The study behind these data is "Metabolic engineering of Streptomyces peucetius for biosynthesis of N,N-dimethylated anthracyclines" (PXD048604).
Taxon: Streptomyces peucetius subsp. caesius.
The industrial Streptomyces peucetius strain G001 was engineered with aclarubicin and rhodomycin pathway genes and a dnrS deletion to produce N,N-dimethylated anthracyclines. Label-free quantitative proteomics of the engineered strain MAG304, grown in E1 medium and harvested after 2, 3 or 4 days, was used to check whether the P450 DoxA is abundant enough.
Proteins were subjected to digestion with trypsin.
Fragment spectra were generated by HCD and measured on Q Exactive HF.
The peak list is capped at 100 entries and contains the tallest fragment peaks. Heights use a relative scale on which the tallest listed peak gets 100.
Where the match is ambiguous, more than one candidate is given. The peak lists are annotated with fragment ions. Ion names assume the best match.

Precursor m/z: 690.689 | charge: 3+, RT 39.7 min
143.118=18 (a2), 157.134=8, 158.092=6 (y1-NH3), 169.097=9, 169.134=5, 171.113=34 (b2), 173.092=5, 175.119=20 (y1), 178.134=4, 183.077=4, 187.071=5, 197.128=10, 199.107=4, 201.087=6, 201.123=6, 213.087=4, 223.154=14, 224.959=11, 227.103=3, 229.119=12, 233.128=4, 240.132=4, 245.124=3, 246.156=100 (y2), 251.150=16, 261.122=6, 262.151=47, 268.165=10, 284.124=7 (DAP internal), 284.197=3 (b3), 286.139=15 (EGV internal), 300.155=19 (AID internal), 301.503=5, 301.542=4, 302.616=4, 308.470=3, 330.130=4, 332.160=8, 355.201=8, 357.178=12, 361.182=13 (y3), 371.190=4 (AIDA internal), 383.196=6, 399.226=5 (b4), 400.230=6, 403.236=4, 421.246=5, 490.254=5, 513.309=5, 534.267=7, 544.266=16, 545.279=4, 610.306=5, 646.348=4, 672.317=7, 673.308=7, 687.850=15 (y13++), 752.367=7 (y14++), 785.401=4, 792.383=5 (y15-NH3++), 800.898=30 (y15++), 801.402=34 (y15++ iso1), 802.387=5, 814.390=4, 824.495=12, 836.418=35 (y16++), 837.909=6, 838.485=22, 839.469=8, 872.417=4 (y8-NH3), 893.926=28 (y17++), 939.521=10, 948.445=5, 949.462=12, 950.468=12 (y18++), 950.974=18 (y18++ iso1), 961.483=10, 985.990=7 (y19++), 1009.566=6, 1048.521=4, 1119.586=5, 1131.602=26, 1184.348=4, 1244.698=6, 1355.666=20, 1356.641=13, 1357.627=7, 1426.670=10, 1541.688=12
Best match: VAIDAPEGVTVETVGRDDAR [0.99]
Modified residues: none; Formula: C86H144N26O33; Share of listed intensity explained: 45%; Precursor neutral mass: 2069.045 Da